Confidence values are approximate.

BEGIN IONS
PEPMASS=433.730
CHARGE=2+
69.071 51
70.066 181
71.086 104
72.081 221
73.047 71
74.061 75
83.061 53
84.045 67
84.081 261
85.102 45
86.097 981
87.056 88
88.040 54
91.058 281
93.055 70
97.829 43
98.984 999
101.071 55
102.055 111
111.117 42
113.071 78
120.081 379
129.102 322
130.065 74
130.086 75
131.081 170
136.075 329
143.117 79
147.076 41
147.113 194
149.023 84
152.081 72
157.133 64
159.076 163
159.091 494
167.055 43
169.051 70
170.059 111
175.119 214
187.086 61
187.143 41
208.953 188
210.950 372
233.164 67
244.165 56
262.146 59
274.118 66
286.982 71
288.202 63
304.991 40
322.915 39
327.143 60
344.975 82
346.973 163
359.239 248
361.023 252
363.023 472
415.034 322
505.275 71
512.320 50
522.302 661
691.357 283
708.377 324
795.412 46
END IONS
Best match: ASWYAIR (confidence 0.99)
Modifications: none
Molecular formula: C41H59N11O10
Matched intensity: 37%
Neutral mass: 865.445 Da
Ion assignments: immonium L/I = 86.097; a2 = 131.081; immonium Y = 136.075; b2 = 159.076; immonium W = 159.091; y1 = 175.119; y2 = 288.202; b3-H2O = 327.143; y3 = 359.239; y4-NH3 = 505.275; y4 = 522.302; y5-NH3 = 691.357; y5 = 708.377; y6 = 795.412

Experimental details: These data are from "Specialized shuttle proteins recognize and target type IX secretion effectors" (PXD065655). organism=Flavobacterium johnsoniae. Experimental condition: strain: CJ1827 (streptomycin-resistant derivative of ATCC 17061); material: cell lysate; medium: Casitone Yeast Extract (CYE); extract: anti-GFP co-immunoprecipitation after DSSO cross-linking. The proteins were cleaved with trypsin. Data were collected on Q Exactive Plus. Fragments with a clear isotope pattern were recalculated as singly charged ions.